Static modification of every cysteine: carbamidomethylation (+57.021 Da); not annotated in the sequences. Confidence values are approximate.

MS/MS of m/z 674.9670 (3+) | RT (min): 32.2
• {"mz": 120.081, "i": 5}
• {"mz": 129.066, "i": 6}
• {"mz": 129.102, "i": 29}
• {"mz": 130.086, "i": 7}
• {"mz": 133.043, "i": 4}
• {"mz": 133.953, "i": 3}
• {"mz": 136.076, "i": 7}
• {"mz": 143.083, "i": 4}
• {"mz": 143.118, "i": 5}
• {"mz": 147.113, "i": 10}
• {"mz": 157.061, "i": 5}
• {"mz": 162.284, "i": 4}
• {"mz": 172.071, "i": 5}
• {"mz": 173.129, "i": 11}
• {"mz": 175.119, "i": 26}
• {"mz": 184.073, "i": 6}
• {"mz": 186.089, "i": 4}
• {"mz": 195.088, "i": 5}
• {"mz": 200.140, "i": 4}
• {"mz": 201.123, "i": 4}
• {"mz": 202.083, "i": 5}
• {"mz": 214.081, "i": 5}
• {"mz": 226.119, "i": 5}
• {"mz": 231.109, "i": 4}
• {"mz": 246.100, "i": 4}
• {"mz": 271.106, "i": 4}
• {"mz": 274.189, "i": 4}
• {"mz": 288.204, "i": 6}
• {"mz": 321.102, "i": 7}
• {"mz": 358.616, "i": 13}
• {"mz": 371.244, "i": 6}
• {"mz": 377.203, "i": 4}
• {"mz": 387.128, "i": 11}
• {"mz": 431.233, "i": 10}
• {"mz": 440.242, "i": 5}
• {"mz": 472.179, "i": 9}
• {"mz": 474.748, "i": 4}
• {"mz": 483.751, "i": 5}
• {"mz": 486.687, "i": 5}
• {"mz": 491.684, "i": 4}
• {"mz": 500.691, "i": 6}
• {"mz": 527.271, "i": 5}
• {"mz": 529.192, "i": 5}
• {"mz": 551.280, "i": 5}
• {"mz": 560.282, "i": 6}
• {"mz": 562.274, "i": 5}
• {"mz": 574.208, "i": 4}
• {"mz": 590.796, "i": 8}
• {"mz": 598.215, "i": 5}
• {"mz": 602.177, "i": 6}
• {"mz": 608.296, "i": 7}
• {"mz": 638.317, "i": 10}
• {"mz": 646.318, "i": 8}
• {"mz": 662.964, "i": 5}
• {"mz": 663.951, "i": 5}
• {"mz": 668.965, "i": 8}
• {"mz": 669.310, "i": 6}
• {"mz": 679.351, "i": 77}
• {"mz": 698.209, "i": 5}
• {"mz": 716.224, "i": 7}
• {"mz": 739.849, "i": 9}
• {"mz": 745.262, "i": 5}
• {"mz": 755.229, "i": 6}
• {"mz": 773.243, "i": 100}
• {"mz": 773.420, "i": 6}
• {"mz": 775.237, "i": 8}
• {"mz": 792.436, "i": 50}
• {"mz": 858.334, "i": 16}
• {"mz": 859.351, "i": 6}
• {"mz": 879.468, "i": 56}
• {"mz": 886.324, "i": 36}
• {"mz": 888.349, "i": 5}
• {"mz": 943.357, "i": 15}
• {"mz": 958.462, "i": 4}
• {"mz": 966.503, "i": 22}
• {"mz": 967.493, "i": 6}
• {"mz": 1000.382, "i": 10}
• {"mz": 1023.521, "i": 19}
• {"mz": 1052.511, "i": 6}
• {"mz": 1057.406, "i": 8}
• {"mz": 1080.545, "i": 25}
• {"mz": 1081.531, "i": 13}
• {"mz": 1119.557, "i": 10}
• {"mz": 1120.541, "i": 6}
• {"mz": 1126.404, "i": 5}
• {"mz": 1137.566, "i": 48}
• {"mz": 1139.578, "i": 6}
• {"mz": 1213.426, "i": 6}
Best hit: HGCCSGGGLGGGSSIN(-17.03)GPGPVR
P(correct): 0.70
Could also be: none found
Measured neutral mass: 2021.879 Da
Marked peaks: 133.043 is C(cam) immonium | 172.071 is internal-GGG | 173.129 is internal-SI-CO | 175.119 is y1 | 184.073 is internal-SGG-H2O | 195.088 is b2 | 201.123 is internal-SI | 202.083 is internal-SGG | 274.189 is y2 | 321.102 is b6-H2O++ | 358.616 is b7++ | 371.244 is y3 | 387.128 is b8++ | 431.233 is y9-H2O++ | 440.242 is y9++ | 472.179 is b10++ | 474.748 is y10-H2O++ | 483.751 is y10++ | 491.684 is b11-H2O++ | 500.691 is b11++ | 529.192 is b12++ | 560.282 is y13-H2O++ | 602.177 is b5 | 668.965 is parent-H2O+++ | 679.351 is y7 | 698.209 is b7-H2O | 716.224 is b7 | 755.229 is b8-H2O | 773.243 is b8 | 792.436 is y8 | 858.334 is a9 | 879.468 is y9 | 886.324 is b9 | 943.357 is b10 | 966.503 is y10 | 1000.382 is b11 | 1023.521 is y11 | 1057.406 is b12 | 1080.545 is y12 | 1119.557 is y13-H2O | 1120.541 is y13-NH3 | 1126.404 is b13-H2O | 1137.566 is y13

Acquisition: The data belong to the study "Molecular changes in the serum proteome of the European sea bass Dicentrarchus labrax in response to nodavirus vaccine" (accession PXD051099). The material is from Dicentrarchus labrax. Protein digestion was performed with trypsin. Instrument = Orbitrap Exploris 480.